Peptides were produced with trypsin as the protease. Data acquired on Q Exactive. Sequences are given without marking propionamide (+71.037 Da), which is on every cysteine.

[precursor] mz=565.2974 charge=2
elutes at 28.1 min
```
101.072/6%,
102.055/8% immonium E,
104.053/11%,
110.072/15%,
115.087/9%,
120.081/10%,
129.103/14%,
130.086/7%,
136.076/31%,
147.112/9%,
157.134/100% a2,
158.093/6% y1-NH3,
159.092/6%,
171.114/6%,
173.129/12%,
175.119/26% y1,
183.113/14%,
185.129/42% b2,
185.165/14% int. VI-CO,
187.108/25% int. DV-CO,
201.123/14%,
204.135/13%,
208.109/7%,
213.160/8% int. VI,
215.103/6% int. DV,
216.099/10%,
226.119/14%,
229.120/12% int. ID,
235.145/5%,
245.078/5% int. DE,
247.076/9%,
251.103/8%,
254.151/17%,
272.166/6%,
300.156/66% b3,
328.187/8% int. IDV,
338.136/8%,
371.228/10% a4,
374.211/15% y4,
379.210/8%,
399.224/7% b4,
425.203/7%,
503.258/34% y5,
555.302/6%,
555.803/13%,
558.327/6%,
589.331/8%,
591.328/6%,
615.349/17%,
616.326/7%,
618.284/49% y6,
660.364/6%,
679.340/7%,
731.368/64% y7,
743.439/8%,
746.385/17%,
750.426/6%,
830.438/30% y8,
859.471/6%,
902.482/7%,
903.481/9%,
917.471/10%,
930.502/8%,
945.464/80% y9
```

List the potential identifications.
AIDVIDEAGAR
Conf.: 99%
Likely also present: VTAIMGPSGIGK [z=2] - y1 = 147.11; b2 = 201.12; y2 = 204.14; y6 = 558.33; y7 = 615.35; y8 = 746.39; y9 = 859.47; y10 = 930.50